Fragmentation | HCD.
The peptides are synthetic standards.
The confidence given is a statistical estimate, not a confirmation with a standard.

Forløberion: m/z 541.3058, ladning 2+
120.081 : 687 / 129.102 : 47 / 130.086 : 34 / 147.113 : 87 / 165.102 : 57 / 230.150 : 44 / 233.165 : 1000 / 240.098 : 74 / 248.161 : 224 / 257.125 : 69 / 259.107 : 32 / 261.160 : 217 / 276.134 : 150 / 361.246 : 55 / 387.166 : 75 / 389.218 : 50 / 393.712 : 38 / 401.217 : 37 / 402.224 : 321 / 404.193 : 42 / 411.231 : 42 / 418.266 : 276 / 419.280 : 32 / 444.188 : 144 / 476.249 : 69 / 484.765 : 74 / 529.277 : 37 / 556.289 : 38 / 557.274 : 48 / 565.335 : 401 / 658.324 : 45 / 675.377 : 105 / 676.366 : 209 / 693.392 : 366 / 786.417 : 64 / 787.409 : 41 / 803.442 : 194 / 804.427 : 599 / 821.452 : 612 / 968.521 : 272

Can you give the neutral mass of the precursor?
1080.597 Da = 2 × (m/z − 1.00728).

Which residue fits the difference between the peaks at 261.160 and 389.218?
Gap: 128.058 | Match: glutamine (Q) | Residue mass: 128.059

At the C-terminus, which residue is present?
Lysine, i.e. K.

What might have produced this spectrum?
LFQQFGLTK [99%]

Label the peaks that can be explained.
a2 at 233.17 | imm F at 120.08 | y7 at 821.45 | y7-NH3 at 804.43 | y5 at 565.34 | y6 at 693.39 | y7-H2O++ at 402.22 | y4 at 418.27 | y8 at 968.52 | y2 at 248.16 | b2 at 261.16 | y6-NH3 at 676.37 | y7-H2O at 803.44 | internal-FQ at 276.13 | y6-H2O at 675.38 | y1 at 147.11 | y8++ at 484.77 | internal-QQ at 257.13 | y8-NH3++ at 476.25 | y3 at 361.25 | b3 at 389.22 | y1-H2O at 129.10 | y2-H2O at 230.15 | internal-FQQ at 404.19 | y7++ at 411.23 | y1-NH3 at 130.09

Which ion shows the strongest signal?
The annotation at m/z 233.165 is a2, which stands for the first 2 residues (LF), charge 1+, minus CO.

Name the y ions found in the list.
y1, y2, y3, y4, y5, y6, y7 and y8.